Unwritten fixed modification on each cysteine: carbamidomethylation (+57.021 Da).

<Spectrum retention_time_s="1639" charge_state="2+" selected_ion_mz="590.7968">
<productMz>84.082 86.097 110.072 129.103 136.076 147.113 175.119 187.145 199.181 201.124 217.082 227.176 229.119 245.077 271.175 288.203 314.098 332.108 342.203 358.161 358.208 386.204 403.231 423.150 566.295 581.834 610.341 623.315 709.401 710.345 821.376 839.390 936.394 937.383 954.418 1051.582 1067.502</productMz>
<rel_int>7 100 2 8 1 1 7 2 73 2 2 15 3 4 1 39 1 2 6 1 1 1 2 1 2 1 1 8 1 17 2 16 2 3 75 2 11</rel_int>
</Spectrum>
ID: IIDESGYDIR
Match confidence: very strong
Mods: none
Calculated mass: 1179.5772 Da
Precursor error: +1.6 ppm
Bond coverage: 9 of 9
Protein: Ribulose-phosphate 3-epimerase (rpe, A0A6L9JNH3)
Position in protein: 164-173
Taxon: Photorhabdus laumondii
Peaks accounted for:
imm(L/I): 86.097
y8: 954.418
a2: 199.181
y2: 288.203
y6: 710.345
y7: 839.390
b2: 227.176
y9: 1067.502
y5: 623.315
y1: 175.119
b3: 342.203
internal DE: 245.077
internal ID: 229.119
y8-NH3: 937.383
y7-H2O: 821.376
internal ES: 217.082
y3: 403.231
internal DES: 332.108
internal ID-CO: 201.124
y4: 566.295
internal IDE: 358.161
internal SGYD: 423.150
y2-NH3: 271.175
y3-NH3: 386.204
internal DES-H2O: 314.098
imm(Y): 136.076

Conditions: Sampled organism(s): Photorhabdus laumondii. The study examines how the Hfq-dependent small RNA ArcZ controls specialized metabolite production in entomopathogenic bacteria by base-pairing with the mRNA of the repressor HexA. Label-free proteomics of bacterial cell pellets was used alongside transcriptomics to describe the regulon. Protease for the digest: trypsin. Spectra from Q Exactive.